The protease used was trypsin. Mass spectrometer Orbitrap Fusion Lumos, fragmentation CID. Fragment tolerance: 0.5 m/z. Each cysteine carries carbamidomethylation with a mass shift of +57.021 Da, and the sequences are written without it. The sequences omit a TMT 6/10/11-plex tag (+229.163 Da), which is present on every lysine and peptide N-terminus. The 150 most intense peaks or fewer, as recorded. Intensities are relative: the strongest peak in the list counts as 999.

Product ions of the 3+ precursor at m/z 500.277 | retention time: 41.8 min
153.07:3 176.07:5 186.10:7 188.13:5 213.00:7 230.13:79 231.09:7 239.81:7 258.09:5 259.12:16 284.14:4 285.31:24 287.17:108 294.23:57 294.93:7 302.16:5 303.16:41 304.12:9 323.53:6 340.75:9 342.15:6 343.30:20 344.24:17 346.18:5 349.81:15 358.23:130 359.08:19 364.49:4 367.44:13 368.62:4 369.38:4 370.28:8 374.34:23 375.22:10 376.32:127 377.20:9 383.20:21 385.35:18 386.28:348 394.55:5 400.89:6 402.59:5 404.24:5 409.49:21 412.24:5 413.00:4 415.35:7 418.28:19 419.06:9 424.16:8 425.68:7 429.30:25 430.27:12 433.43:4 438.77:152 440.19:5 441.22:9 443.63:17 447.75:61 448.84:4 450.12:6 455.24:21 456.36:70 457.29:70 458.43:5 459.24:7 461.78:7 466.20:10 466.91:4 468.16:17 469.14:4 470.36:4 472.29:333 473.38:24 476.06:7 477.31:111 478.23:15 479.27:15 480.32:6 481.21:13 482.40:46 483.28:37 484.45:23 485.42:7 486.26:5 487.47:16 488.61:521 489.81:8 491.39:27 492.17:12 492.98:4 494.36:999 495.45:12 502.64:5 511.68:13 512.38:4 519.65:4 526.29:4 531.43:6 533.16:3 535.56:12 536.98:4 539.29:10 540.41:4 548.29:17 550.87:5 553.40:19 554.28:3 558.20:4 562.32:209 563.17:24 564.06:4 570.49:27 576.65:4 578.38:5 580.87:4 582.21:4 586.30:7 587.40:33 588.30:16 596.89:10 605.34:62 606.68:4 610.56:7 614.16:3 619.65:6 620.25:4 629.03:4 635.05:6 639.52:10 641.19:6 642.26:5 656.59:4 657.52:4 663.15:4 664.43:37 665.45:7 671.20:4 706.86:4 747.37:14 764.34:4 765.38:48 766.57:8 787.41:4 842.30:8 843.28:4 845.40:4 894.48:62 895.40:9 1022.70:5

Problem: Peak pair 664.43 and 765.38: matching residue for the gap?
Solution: The peaks are 100.95 apart, matching threonine (T) with residue mass 101.05.

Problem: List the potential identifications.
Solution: AFSETEQTK (prob. 0.99)

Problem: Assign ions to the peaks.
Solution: y1 (376.32) | y2 (477.31) | y3 (605.34) | y3++ (303.16) | b4 (664.43) | b5 (765.38) | b5++ (383.20) | b6 (894.48) | b6++ (447.75) | b8++ (562.32) | y1-H2O (358.23) | y3-H2O (587.40) | b5-H2O++ (374.34) | b6-H2O++ (438.77) | p-H2O+++ (494.36) | y1-H2O iso1 (359.08) | y1 iso1 (377.20) | y2 iso1 (478.23) | y3-H2O iso1 (588.30) | b4 iso1 (665.45) | b5 iso1 (766.57) | b6 iso1 (895.40)

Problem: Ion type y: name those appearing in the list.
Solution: y1, y2 and y3.